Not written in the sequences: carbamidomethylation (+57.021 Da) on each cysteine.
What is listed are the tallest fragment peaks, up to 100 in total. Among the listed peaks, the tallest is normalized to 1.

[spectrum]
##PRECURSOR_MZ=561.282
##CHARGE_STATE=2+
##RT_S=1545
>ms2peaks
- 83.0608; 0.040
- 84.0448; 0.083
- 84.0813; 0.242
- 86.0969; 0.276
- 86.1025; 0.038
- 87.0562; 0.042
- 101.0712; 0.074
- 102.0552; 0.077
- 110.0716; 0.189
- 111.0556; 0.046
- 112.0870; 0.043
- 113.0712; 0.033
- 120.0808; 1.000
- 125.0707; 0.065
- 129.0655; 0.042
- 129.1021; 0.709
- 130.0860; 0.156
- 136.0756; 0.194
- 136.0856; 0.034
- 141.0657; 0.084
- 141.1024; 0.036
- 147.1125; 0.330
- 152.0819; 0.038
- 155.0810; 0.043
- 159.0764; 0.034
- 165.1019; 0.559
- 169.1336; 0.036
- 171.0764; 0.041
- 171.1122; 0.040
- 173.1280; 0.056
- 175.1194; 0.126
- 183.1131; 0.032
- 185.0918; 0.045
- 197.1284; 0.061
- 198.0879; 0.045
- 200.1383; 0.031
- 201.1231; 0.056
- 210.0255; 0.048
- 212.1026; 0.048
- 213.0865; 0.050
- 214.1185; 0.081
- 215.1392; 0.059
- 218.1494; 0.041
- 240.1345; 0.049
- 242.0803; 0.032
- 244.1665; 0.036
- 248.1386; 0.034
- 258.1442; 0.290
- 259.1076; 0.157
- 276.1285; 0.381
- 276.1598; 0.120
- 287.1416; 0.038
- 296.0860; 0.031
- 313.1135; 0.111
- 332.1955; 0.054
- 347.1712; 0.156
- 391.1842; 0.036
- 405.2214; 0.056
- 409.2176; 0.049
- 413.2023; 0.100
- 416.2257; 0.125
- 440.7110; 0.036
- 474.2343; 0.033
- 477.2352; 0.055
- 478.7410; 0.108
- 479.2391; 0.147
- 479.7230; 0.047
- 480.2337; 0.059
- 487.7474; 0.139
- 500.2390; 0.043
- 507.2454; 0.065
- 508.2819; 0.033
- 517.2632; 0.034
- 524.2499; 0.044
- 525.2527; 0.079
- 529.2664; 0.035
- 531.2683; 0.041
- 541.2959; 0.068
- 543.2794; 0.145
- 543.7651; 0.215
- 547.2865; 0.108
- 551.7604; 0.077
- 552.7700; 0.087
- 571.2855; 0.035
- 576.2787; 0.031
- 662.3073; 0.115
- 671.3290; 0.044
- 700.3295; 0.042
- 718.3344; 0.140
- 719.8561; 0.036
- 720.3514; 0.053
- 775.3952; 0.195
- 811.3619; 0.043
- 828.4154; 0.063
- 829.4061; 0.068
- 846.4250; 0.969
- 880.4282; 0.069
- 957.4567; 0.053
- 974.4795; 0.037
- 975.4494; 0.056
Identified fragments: 147.11 is y1+ +K; 276.16 is y2+ +E; 391.18 is y3+ +D; 547.29 is y4+ +R; 662.31 is y5+ +D; 775.40 is y6+ +L; 974.48 is y8+ +QA; 487.75 is y8++; 347.17 is b3+ +FQA; 846.43 is b7+; 975.45 is b8+ +E; 129.10 is y1-H2O+; 130.09 is y1-NH3+; 258.14 is y2-H2O+; 529.27 is y4-H2O+; 829.41 is y7-NH3+; 478.74 is y8-H2O++; 479.24 is y8-NH3++; 259.11 is b2-NH3+; 828.42 is b7-H2O+; 957.46 is b8-H2O+; 479.72 is b8-NH3++; 248.14 is a2+; 552.77 is precursor-NH3++; 84.04 is immonium E-H2O; 84.08 is immonium K-NH3; 86.10 is immonium L/I; 101.07 is immonium Q; 102.06 is immonium E; 112.09 is immonium R-NH3; 120.08 is immonium F
Likeliest peptide: FQALDRDEK
Estimated confidence: very strong
Also possible: none found
Modifications: none
Elemental formula: C48H76N14O17
Monoisotopic mass: 1120.5513 Da
Intensity explained: 55%
Protein: Calcineurin B homologous protein 2 (Chp2, Q9D869)
Protein positions: 35-43
Organism: Mus musculus
Neutral mass: 1120.549 Da

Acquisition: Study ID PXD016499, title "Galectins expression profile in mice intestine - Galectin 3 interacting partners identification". The sample is from Mus musculus. Experimental condition: strain: C57BL/6; material: jejunum enterocytes. Cleaved with trypsin. MS2 fragmentation method: HCD.